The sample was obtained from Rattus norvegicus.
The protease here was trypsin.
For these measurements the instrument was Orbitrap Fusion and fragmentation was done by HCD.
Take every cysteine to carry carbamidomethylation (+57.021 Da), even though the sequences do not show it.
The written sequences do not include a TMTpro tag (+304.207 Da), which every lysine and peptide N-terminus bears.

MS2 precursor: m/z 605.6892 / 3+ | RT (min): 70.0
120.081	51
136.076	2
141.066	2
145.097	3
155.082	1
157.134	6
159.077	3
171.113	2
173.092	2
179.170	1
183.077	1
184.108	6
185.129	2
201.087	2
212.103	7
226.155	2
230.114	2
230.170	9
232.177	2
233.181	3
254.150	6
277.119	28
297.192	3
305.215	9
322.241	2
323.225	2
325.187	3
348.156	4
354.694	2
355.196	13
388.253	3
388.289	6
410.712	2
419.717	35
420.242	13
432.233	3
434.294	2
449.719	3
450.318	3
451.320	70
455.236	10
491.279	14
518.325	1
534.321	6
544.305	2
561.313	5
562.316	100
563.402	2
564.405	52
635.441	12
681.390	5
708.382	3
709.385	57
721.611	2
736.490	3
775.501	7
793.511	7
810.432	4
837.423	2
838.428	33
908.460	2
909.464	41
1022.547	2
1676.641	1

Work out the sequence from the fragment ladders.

The precursor ion at m/z 605.6892 carries charge 3+, so its neutral mass is 1814.046 Da.

Take water plus a proton (19.018) as the start and read the y series from the C-terminus:
y1 451.320: +432.302 = K(+304.21)
y2 564.405: +113.085 = L/I
y3 635.441: +71.036 = A
y4 736.490: +101.049 = T
y5 793.511: +57.021 = G
Last y ion to MH+: 1021.54 = residues left unassigned

Reading from the N-terminal end, the b series starts at a proton (1.007):
b1 420.242: +419.235 = D with the terminal +304.21
b2 491.279: +71.037 = A
b3 562.316: +71.037 = A
b4 709.385: +147.069 = F
b5 838.428: +129.043 = E
b6 909.464: +71.036 = A
b7 1022.547: +113.083 = L/I

Match = DAAFEALGTALK, mass (calc.) = 1814.043 Da. The ladders do not distinguish L from I.

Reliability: secure, 99%
Fragment annotation: {"b3": 562.32, "y1": 451.32, "b4": 709.39, "y2": 564.41, "Imm-F": 120.08, "b6": 909.46, "b5": 838.43, "int FE": 277.12, "b2": 491.28, "b1": 420.24, "y3": 635.44, "tag ion": 305.22, "y5-H2O": 775.50, "int GTA-H2O": 212.10, "y5": 793.51, "a3": 534.32, "int AL-CO": 157.13, "a4": 681.39, "int AFE": 348.16, "a5": 810.43, "int TA-CO": 145.10, "y5-H2O++": 388.25, "y4": 736.49, "int GT": 159.08, "b7": 1022.55, "int GT-H2O": 141.07, "int GTA": 230.11, "b3-H2O": 544.31, "int EA": 201.09, "int AL": 185.13, "int LG": 171.11, "int TA": 173.09, "y1-NH3": 434.29, "int EA-H2O": 183.08, "int TA-H2O": 155.08}